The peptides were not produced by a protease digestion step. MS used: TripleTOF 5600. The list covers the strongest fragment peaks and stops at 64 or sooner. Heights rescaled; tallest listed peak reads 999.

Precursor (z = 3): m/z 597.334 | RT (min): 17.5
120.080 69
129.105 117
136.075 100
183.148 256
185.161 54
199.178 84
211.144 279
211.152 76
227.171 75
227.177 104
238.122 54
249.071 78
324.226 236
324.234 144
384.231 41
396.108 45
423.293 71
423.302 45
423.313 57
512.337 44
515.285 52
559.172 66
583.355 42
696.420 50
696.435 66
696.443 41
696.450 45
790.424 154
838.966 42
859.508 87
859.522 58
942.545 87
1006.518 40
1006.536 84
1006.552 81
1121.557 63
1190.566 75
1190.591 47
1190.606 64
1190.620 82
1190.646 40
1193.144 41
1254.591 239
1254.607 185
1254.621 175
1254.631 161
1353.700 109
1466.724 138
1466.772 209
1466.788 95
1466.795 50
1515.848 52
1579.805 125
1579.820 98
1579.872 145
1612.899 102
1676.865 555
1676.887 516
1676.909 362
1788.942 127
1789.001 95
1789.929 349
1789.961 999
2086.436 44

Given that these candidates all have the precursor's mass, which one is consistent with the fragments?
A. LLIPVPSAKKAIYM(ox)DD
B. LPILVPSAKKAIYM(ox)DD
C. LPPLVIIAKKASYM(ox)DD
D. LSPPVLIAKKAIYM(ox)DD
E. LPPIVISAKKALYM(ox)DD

B. Match counts for b and y ions: 8 for A, 12 for B, 8 for C, 5 for D and 8 for E.

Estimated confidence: secure
Peak labels: Imm-Y (136.08), a2 (183.15), b2 (211.14), y2 (249.07), b3 (324.23), PSAK internal (384.23), y3 (396.11), PILV internal (423.29), y4 (559.17), PSAKKA internal (583.36), y14++ (790.42), y15++ (838.97), y9-CH4SO (1006.52), y11-CH4SO (1190.61), y11 (1254.61), y12 (1353.70), y13 (1466.77), y14-CH4SO (1515.85), y14 (1579.82), y15-CH4SO (1612.90), y15 (1676.89), parent (1789.96)